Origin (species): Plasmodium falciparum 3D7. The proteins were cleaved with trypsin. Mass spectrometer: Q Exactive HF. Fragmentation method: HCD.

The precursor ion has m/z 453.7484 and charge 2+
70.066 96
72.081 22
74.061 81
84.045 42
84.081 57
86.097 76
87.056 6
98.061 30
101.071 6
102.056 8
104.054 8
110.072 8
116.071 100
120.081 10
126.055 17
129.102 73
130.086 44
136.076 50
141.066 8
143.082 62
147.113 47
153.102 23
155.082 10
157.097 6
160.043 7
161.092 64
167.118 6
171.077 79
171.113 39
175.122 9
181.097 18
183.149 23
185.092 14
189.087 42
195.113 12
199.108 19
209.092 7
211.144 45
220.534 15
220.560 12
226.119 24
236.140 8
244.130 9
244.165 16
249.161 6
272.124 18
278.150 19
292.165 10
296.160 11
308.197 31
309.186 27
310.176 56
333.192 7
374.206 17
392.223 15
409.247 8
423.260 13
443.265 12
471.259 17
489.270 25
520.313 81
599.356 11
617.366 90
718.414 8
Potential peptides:
1. STTPPLYK (confidence 99%)
Formula: C42H67N9O13 | Calculated monoisotopic mass: 905.4858 Da | Precursor error: -4.0 ppm | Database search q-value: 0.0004 | From protein: Rhoptry neck protein 3 (PF3D7_1252100, Q8I4R5) | Position in protein: 1589-1596 | Taxon: Plasmodium falciparum
Explained peaks: 147.113 (y1 +K) | 310.176 (y2 +Y) | 423.260 (y3 +L) | 520.313 (y4 +P) | 617.366 (y5 +P) | 309.186 (y5 2+) | 718.414 (y6 +T) | 189.087 (b2 +ST) | 129.102 (y1-H2O) | 130.086 (y1-NH3) | 292.165 (y2-H2O) | 171.077 (b2-H2O) | 272.124 (b3-H2O) | 161.092 (a2) | 167.118 (int. PP-CO) | 171.113 (int. TP-CO) | 181.097 (int. TP-H2O) | 183.149 (int. PL-CO) | 195.113 (int. PP) | 199.108 (int. TP) | 211.144 (int. PL) | 278.150 (int. TPP-H2O) | 296.160 (int. TPP) | 308.197 (int. PPL) | 374.206 (int. PLY) | 409.247 (int. TPPL) | 471.259 (int. PPLY) | 70.066 (imm. P) | 74.061 (imm. T) | 84.081 (imm. K-NH3) | 86.097 (imm. L/I) | 136.076 (imm. Y)